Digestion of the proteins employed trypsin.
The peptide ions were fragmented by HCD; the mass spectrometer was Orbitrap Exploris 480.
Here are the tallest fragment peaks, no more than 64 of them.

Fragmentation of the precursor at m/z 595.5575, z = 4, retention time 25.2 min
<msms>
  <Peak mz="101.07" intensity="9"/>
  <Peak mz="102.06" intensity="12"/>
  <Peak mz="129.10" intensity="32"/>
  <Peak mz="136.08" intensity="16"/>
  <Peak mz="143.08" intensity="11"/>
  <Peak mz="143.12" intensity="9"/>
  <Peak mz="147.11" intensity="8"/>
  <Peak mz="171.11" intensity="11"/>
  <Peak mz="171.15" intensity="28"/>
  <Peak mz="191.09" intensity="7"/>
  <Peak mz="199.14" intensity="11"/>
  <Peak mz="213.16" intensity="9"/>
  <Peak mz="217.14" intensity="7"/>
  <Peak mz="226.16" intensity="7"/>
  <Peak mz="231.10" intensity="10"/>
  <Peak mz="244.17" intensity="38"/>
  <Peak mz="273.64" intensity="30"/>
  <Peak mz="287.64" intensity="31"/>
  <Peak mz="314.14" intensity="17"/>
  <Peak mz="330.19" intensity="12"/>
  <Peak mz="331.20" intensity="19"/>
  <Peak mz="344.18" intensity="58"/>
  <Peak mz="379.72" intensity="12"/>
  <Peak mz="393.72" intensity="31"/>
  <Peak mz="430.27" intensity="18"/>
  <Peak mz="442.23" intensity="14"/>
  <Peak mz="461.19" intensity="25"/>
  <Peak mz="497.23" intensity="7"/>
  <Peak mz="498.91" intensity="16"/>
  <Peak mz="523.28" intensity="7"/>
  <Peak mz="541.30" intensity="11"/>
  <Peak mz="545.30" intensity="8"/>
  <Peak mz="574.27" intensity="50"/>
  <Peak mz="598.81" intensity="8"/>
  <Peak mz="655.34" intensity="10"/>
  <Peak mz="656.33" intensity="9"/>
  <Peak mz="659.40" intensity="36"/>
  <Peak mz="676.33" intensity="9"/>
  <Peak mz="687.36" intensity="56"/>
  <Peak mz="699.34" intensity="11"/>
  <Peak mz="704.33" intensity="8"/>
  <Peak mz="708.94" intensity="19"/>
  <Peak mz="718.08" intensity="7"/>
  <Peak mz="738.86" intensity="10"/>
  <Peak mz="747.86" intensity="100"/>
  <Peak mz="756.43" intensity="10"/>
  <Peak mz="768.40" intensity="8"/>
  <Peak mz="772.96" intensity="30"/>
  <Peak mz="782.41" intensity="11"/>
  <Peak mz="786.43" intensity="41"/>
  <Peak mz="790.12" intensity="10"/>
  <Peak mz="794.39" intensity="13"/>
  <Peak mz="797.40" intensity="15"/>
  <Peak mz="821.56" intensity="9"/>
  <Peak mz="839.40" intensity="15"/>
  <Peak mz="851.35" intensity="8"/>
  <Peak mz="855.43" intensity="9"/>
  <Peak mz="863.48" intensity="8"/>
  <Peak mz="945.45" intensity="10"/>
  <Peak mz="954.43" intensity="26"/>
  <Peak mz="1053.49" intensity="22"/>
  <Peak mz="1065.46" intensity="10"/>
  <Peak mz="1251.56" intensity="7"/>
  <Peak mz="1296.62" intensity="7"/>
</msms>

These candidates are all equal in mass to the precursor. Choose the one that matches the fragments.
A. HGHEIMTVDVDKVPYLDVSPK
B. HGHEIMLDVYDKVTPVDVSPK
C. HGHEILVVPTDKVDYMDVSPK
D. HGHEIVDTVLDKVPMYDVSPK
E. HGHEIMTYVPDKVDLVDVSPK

C, HGHEILVVPTDKVDYMDVSPK.

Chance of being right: 0.99
What each peak is: Imm-E at 102.06 | y1-H2O at 129.10 | Imm-Y at 136.08 | y1 at 147.11 | int. VV-CO at 171.15 | int. VV at 199.14 | int. LV at 213.16 | y2-H2O at 226.16 | b4++ at 231.10 | y2 at 244.17 | b5++ at 287.64 | b3-H2O at 314.14 | y3 at 331.20 | b6++ at 344.18 | b7++ at 393.72 | y4 at 430.27 | int. PTDK at 442.23 | b4 at 461.19 | y13+++ at 498.91 | int. PTDKV at 541.30 | y5 at 545.30 | b5 at 574.27 | int. PTDKVD at 656.33 | y6 at 676.33 | b6 at 687.36 | y12++ at 699.34 | y13-H2O++ at 738.86 | y13++ at 747.86 | b7 at 786.43 | y14++ at 797.40 | y7 at 839.40 | y8 at 954.43 | y9 at 1053.49 | y11 at 1296.62